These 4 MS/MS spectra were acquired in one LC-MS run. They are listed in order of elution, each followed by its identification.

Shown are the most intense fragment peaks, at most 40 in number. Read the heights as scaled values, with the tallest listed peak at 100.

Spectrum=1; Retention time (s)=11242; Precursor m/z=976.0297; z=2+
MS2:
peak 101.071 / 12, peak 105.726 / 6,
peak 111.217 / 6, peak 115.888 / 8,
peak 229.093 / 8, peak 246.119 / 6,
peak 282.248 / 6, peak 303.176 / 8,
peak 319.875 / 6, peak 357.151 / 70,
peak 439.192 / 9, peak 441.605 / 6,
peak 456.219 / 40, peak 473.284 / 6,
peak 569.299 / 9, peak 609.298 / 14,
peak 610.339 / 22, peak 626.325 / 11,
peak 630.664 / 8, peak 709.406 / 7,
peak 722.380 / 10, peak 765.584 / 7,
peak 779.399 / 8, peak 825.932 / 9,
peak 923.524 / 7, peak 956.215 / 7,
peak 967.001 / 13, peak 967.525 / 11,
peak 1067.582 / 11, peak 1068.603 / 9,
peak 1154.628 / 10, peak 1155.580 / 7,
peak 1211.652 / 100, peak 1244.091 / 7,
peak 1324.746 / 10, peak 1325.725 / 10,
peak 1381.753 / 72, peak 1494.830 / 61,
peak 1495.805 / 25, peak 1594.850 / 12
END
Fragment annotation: 1211.652 is y_12 | 1381.753 is y_14 | 357.151 is b_3 | 1494.830 is y_15 | 456.219 is b_4 | 610.339 is y_5 | 609.298 is b_6-NH3 | 967.001 is p-NH3^2 | 101.071 is imm Q | 1067.582 is y_10 | 626.325 is b_6 | 1324.746 is y_13 | 1154.628 is y_11 | 722.380 is b_7-NH3 | 439.192 is b_4-NH3 | 569.299 is b_5 | 779.399 is b_8-NH3 | 303.176 is y_2 | 229.093 is b_2 | 709.406 is y_6 | 923.524 is y_8 | 473.284 is y_4
Suggested sequence: NNQVLGIGSGSTIVHAVQR via the M+1 peak, probability 90%
Elemental formula: C82H140N28O27; Explained intensity: 77%; Bonds covered: 13 of 18; From protein: Ribose-5-phosphate isomerase (RPIA, P49247); Measured neutral mass: 1950.045 Da (M+1 peak); Order not shown by the fragments: G10-S11, T12-I13, A16-V17, Q18-R19

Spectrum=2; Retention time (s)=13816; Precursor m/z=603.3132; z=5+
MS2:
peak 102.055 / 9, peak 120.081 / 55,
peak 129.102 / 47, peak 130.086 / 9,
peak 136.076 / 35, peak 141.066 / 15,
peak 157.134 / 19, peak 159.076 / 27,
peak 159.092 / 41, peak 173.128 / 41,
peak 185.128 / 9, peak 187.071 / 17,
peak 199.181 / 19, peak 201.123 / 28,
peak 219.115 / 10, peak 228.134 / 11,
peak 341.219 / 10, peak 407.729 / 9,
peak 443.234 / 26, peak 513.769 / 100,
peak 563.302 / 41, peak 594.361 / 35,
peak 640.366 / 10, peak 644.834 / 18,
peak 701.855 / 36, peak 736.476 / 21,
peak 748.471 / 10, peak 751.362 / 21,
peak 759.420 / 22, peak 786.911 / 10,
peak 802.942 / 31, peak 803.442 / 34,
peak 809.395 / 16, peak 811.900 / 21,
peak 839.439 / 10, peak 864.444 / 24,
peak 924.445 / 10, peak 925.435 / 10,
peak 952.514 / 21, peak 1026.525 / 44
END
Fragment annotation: 513.769 is y_9^2 | 1026.525 is y_9 | 563.302 is y_10^2 | 159.092 is imm W | 701.855 is y_12^2 | 136.076 is imm Y | 159.076 is a_2 | 443.234 is y_4 | 952.514 is b_9 | 157.134 is AI-CO internal | 644.834 is y_11^2 | 187.071 is b_2 | 228.134 is IN internal | 839.439 is b_8 | 786.911 is y_14^2 | 924.445 is y_16^2 | 341.219 is GAIV internal | 185.128 is AI internal | 407.729 is y_7^2 | 102.055 is imm E
Suggested sequence: GEWIKPGAIVIDC(cam)GINYVPDDKKPNGR via the M+1 peak, probability 90%
Elemental formula: C134H211N37O40S; Explained intensity: 51%; Bonds covered: 11 of 26; From protein: C-1-tetrahydrofolate synthase, cytoplasmic (MTHFD1, P11586); Measured neutral mass: 3011.530 Da (M+1 peak); Order not shown by the fragments: G1-E2, W3-A8, V10-I11, D12-C13, G14-I15, P19-D20, D21-K23, P24-R27

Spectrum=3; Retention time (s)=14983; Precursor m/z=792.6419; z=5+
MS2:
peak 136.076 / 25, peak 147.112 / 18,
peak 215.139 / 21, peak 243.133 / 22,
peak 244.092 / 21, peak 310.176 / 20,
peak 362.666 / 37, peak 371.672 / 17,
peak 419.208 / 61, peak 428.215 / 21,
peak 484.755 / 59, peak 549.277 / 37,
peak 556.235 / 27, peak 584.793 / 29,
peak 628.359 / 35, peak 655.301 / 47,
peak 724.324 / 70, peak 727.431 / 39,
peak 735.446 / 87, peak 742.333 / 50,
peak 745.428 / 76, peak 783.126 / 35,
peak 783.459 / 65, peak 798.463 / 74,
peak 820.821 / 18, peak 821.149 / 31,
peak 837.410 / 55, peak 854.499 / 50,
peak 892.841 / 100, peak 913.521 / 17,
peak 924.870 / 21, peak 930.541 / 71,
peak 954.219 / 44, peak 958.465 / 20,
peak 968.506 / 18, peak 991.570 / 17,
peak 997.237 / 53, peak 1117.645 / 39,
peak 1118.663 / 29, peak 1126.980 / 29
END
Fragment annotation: 892.841 is y_23^3 | 735.446 is y_12^2 | 745.428 is y_19^3 | 930.541 is y_24^3 | 783.459 is y_20^3 isotope | 997.237 is y_26^3 | 854.499 is y_22^3 | 954.219 is y_25^3 | 1117.645 is y_19^2 | 783.126 is y_20^3 | 821.149 is y_21^3 isotope | 136.076 is imm Y | 310.176 is y_2 | 147.112 is y_1 | 820.821 is y_21^3
Suggested sequence: (ac)-EGNASGVSLLEALDTILPPTRPTDKPLRLPLQDVYK, probability 90%
Elemental formula: C177H292N46O56; Explained intensity: 46%; Bonds covered: 11 of 35; From protein: Elongation factor 1-alpha 2 (EEF1A2, Q05639); Measured neutral mass: 3958.173 Da; Order not shown by the fragments: E1-L10, P18-D24, K25-V34

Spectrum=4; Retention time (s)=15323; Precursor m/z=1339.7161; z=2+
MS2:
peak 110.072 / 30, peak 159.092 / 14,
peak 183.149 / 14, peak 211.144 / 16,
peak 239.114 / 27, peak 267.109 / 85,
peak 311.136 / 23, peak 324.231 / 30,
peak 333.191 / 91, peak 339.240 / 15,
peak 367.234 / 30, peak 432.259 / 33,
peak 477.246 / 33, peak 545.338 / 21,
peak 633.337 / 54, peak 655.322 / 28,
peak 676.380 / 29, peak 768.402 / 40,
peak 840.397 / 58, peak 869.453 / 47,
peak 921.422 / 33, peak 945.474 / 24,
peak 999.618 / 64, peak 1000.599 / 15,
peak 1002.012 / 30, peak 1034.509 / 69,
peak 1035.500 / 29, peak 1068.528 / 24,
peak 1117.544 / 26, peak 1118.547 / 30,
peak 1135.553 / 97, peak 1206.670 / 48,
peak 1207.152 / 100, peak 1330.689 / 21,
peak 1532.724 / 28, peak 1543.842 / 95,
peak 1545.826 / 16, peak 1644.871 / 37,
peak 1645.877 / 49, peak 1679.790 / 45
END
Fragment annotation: 1135.553 is b_11 | 1543.842 is y_12 | 333.191 is y_2 | 267.109 is b_2 | 1034.509 is b_10 | 999.618 is y_8 | 840.397 is b_15^2 | 633.337 is b_6 | 1645.877 is y_13 isotope | 1206.670 is y_21^2 | 1679.790 is b_15 | 1644.871 is y_13 | 921.422 is b_9 | 432.259 is y_3 | 477.246 is b_4 | 1118.547 is b_11-H2O isotope | 110.072 is imm H | 1002.012 is b_18^2 | 367.234 is PIGV internal | 676.380 is y_5 | 1532.724 is b_14 | 239.114 is a_2 | 1117.544 is b_11-H2O | 945.474 is b_17^2 | 545.338 is y_4 | 1330.689 is p-H2O^2 | 211.144 is PI internal | 183.149 is PI-CO internal | 159.092 is imm W
Suggested sequence: HEPIGVC(cam)GAITPWNFPLLMLVWK, probability 90%
Elemental formula: C128H192N30O29S2; Explained intensity: 77%; Bonds covered: 13 of 22; From protein: Retinaldehyde dehydrogenase 3 (ALDH1A3, P47895); Measured neutral mass: 2677.418 Da; Order not shown by the fragments: H1-E2, P3-I4, G5-V6, C7-A9, P12-N14, P16-L17, W22-K23

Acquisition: Organism: Homo sapiens. The study asks how miR-625-3p causes oxaliplatin resistance in colorectal cancer cells. HCT116 cells with doxycycline-inducible miR-625-3p or control shRNA were treated or not with 16 µM oxaliplatin. They were compared by triple-SILAC proteome and phosphoproteome profiling in two parallel experiments of three labelled conditions, each done in triplicate. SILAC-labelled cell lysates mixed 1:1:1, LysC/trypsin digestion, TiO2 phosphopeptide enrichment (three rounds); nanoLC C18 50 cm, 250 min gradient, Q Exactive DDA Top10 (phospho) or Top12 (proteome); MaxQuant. Sample details: strain: HCT116; material: cells; medium: SILAC RPMI 1640 with dialysed fetal bovine serum; method: triple SILAC, Q Exactive DDA Top12 proteome. The proteins were cleaved with trypsin. Note that fragmentation was by HCD.